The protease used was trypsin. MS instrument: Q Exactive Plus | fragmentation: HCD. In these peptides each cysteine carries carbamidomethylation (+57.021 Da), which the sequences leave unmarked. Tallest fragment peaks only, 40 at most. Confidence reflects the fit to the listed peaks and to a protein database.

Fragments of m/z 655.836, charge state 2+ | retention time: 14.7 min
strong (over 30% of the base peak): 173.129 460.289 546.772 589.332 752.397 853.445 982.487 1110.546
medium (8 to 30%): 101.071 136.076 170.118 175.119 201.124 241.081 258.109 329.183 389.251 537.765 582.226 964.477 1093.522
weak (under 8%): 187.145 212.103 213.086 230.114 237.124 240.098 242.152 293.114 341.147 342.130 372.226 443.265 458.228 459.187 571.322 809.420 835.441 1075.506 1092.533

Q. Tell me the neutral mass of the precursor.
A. 1309.657 Da, where the mass equals 2 times (m/z − 1.00728).

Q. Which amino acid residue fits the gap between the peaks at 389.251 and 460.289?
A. The step is 71.038; alanine (A) has residue mass 71.037 and matches it.

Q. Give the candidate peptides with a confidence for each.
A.
- SLQETYEAK(hib)R | 90%

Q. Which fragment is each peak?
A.
* 175.119 = y1 +R
* 389.251 = y2 +K(hib)
* 460.289 = y3 +A
* 589.332 = y4 +E
* 752.397 = y5 +Y
* 853.445 = y6 +T
* 982.487 = y7 +E
* 1110.546 = y8 +Q
* 201.124 = b2 +SL
* 329.183 = b3 +Q
* 458.228 = b4 +E
* 372.226 = y2-NH3
* 443.265 = y3-NH3
* 571.322 = y4-H2O
* 835.441 = y6-H2O
* 964.477 = y7-H2O
* 1092.533 = y8-H2O
* 1093.522 = y8-NH3
* 546.772 = y8-H2O(2+)
* 173.129 = a2
* 230.114 = internal-QE-CO
* 240.098 = internal-QE-H2O
* 242.152 = internal-LQ
* 258.109 = internal-QE
* 293.114 = internal-YE
* 101.071 = imm(Q)
* 136.076 = imm(Y)

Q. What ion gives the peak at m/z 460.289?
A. For m/z 460.289, the assignment is y3: the last 3 residues (AKR), charge 1+.

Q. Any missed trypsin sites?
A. Missed sites: 0.